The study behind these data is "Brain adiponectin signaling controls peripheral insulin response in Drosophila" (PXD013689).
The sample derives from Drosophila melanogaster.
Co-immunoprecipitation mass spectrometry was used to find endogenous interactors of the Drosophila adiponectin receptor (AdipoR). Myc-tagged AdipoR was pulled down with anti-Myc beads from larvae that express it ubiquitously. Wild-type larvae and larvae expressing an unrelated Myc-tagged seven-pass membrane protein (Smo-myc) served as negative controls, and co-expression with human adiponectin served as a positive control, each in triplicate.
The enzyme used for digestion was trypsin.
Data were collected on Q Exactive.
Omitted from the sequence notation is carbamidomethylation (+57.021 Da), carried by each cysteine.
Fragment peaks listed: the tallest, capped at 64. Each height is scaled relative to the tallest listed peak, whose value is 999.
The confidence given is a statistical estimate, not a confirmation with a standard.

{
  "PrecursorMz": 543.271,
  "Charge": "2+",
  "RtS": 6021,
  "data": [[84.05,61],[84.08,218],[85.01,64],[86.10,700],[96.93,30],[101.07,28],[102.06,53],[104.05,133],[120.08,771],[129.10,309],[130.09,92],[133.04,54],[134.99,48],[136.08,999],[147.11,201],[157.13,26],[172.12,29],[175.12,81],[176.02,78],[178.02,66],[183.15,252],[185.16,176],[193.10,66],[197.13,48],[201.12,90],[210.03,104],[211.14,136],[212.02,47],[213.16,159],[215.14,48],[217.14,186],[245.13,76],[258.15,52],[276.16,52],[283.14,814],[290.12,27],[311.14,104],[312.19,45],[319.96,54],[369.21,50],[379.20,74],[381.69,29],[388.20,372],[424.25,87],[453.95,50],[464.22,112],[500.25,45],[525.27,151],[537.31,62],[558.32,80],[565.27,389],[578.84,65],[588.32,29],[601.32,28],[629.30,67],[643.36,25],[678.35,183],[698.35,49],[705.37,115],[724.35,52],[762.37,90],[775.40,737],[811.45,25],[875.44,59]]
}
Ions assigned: 147.11: y1 +K, 276.16: y2 +E, 464.22: y4 +GM, 565.27: y5 +T, 678.35: y6 +L, 775.40: y7 +P, 388.20: y7 2+, 311.14: b2 +FY, 129.10: y1-H2O, 130.09: y1-NH3, 258.15: y2-H2O, 379.20: y7-H2O 2+, 283.14: a2, 183.15: int PL-CO, 197.13: int LT-H2O, 211.14: int PL, 215.14: int LT, 290.12: int TGM, 312.19: int PLT, 369.21: int PLTG, 500.25: int PLTGM, 629.30: int PLTGME, 84.05: immonium E-H2O, 84.08: immonium K-NH3, 86.10: immonium L/I, 102.06: immonium E, 104.05: immonium M, 120.08: immonium F, 136.08: immonium Y
Call: FYPLTGMEK
Chance of being right: 99%
Modified residues: none
Bond coverage: 6 of 8
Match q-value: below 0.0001
Protein match: Arginine kinase 1 (Argk1, P48610)